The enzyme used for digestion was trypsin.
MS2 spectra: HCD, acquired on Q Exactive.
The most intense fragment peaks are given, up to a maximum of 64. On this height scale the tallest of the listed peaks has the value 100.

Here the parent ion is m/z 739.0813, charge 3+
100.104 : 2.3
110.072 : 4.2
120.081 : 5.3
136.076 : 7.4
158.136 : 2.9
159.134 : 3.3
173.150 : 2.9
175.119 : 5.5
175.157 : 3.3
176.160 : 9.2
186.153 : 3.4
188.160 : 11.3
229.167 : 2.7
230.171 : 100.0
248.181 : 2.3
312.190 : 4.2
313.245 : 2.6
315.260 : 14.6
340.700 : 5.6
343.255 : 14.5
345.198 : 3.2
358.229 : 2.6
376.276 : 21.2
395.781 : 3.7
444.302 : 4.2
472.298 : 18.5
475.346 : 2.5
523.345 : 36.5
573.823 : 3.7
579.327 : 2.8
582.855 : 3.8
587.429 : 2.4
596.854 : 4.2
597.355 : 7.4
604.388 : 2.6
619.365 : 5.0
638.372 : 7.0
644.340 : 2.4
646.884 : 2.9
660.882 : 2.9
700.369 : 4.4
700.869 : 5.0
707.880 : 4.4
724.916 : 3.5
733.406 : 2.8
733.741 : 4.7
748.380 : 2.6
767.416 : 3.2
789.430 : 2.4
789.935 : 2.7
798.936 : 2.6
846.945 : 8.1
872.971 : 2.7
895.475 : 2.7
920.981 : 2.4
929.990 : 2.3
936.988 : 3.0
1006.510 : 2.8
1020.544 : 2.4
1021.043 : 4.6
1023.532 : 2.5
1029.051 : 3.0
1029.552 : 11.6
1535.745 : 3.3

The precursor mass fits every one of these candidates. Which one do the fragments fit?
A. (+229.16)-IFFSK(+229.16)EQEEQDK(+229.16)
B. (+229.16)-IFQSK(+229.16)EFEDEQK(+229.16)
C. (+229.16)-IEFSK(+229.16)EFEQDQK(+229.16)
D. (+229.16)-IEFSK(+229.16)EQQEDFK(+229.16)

Answer: D
Count the b and y ions that match: 6 for A, 3 for B, 8 for C and 16 for D.

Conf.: confident
Peaks accounted for: 376.276 (y1), 523.345 (y2), 638.372 (y3), 767.416 (y4), 895.475 (y5), 1023.532 (y6), 798.936 (y9 2+), 936.988 (y11 2+), 343.255 (b1), 472.298 (b2), 619.365 (b3), 596.854 (b6 2+), 660.882 (b7 2+), 724.916 (b8 2+), 789.430 (b9 2+), 846.945 (b10 2+), 1006.510 (y6-NH3), 789.935 (y9-H2O 2+), 315.260 (a1), 444.302 (a2), 733.406 (prec-NH3 3+), 120.081 (immonium F), 230.171 (tag ion), 733.741 (prec-NH3 3+ isotope)